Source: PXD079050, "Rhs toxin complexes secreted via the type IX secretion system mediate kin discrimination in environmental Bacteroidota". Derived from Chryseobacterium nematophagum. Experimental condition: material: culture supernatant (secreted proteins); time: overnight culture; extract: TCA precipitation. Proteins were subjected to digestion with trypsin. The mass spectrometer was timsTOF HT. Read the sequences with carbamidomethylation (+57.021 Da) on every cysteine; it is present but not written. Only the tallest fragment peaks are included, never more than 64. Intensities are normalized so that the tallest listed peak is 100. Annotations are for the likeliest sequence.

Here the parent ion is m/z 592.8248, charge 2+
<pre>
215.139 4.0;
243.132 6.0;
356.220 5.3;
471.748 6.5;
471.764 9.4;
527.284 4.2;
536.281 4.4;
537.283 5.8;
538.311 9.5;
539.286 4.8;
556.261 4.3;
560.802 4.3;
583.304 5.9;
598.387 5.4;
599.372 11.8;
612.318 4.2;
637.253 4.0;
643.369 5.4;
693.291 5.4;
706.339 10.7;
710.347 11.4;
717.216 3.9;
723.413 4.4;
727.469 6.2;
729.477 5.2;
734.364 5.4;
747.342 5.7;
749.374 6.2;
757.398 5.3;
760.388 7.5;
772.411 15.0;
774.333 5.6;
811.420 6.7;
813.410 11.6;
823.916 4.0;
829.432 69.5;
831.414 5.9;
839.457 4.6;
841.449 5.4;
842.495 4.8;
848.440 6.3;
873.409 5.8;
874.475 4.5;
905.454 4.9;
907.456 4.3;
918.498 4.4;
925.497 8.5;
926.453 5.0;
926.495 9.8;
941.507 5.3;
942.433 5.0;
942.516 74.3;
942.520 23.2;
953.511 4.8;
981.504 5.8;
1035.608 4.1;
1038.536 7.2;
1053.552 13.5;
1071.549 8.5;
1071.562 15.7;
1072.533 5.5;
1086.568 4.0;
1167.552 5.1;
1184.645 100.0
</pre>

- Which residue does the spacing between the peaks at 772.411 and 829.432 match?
  That is a gap of 57.021, so it matches glycine (G) (residue mass 57.021).

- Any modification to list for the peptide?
  None.

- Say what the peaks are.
  a2 at 215.14, b2 at 243.13, b3 at 356.22, y8²⁺ at 471.76, y9-H2O²⁺ at 527.28, y9²⁺ at 536.28, y5 at 643.37, y6 at 772.41, y7-H2O at 811.42, y7 at 829.43, y8-NH3 at 925.50, y8-NH3 M+1 at 926.50, y8 at 942.52, b8 at 981.50, b9 at 1038.54, y9-H2O at 1053.55, y9 at 1071.56, precursor at 1184.65

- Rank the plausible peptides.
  {"LEIGERPWGK": "secure"}

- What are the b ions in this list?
  b2, b3, b8 and b9.

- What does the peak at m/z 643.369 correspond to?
  Ion y5 is the peak at m/z 643.369: the last 5 residues (RPWGK), charge 1+.

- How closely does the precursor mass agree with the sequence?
  With a calculated m/z of 592.8248, the error comes to +0.1 ppm.

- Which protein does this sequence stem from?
  Cupin domain-containing protein (D1632_17880, A0A3M7L9N0), residues 2 to 11 (not unique: other genes encoding it, 1).